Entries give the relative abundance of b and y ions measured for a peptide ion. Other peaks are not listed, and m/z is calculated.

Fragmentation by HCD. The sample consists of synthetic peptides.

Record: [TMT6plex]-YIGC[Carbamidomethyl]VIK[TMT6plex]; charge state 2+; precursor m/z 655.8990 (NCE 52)
376.28|43 "y1"
393.23|100 "b1"
489.36|16 "y2"
506.32|18 "b2"
563.34|19 "b3"
588.43|3 "y3"
723.37|15 "b4"
805.48|3 "y5"
822.44|2 "b5"

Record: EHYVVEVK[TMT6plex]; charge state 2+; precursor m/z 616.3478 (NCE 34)
267.11|98 "b2"
376.28|50 "y1"
430.17|100 "b3"
475.34|37 "y2"
529.24|22 "b4"
551.83|15 "y7 2+"
604.39|65 "y3"
628.31|11 "b5"
703.46|100 "y4"
802.52|62 "y5"
965.59|46 "y6"

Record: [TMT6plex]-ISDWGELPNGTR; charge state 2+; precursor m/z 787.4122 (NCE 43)
175.12|50 "y1"
276.17|7 "y2"
333.19|14 "y3"
343.25|46 "b1"
430.29|18 "b2"
447.23|5 "y4"
544.28|41 "y5"
545.31|100 "b3"
657.37|40 "y6"
731.39|12 "b4"
786.41|3 "y7"
788.41|29 "b5"
843.43|13 "y8"
917.46|53 "b6"
1029.51|57 "y9"
1030.54|26 "b7"
1144.54|5 "y10"
1231.57|14 "y11"

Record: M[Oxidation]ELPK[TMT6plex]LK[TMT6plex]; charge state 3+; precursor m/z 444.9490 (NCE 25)
277.09|12 "b2"
376.28|5 "y1"
390.17|16 "b3"
422.74|3 "b5 2+"
423.81|3 "y3 2+"
472.34|100 "y4 2+"
489.36|3 "y2"
528.88|19 "y5 2+"
593.40|4 "y6 2+"

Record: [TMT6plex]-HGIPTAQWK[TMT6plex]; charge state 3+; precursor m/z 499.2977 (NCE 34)
184.12|1 "b1 2+"
212.63|1 "b2 2+"
269.17|5 "b3 2+"
281.68|2 "y2 2+"
317.70|2 "b4 2+"
345.71|2 "y3 2+"
367.23|7 "b1"
368.22|7 "b5 2+"
376.28|53 "y1"
403.74|2 "b6 2+"
424.25|32 "b2"
467.77|1 "b7 2+"
480.28|7 "y6 2+"
537.33|100 "b3"
562.36|62 "y2"
690.41|20 "y3"
735.44|5 "b5"
761.45|13 "y4"
806.47|7 "b6"
862.50|6 "y5"
934.53|6 "b7"
959.55|2 "y6"